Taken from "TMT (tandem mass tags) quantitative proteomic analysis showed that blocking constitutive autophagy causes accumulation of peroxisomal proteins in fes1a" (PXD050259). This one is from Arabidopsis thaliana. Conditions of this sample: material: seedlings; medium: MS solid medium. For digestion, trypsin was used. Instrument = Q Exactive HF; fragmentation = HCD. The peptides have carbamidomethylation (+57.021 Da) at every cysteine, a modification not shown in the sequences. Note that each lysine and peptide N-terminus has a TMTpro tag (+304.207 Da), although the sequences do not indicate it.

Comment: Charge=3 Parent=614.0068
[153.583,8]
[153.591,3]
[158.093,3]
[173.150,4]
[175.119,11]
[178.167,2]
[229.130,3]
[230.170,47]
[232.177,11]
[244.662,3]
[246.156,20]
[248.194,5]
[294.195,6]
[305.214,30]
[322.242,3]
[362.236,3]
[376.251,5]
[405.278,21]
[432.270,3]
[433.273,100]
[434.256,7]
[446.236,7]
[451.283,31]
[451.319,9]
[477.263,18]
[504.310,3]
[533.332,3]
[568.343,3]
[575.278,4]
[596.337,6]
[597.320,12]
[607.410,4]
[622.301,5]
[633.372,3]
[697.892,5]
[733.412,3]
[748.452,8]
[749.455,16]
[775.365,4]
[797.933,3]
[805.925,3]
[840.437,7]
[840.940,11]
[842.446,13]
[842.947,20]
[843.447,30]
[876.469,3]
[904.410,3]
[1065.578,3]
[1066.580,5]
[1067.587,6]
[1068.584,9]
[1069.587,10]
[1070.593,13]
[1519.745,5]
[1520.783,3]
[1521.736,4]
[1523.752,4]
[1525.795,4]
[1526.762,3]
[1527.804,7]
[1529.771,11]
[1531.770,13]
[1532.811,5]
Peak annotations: 175.119 is y1 +R, 246.156 is y2 +A, 446.236 is y4 +AE, 575.278 is y5 +E, 775.365 is y7 +AE, 904.410 is y8 +E, 376.251 is b1 +A, 504.310 is b2 +Q, 533.332 is b4++ +KE, 633.372 is b6++ +AE, 697.892 is b7++ +E, 733.412 is b8++ +A, 797.933 is b9++ +E, 158.093 is y1-NH3, 229.130 is y2-NH3, 305.214 is tag ion
Proposed sequence: AQKEAEEAEAR (0.90)
Mods: only the fixed ones | Mass error: +0.1 ppm | Matched intensity: 17% | Neutral mass: 1838.999 Da | Residues whose order the peaks leave open: A5-E6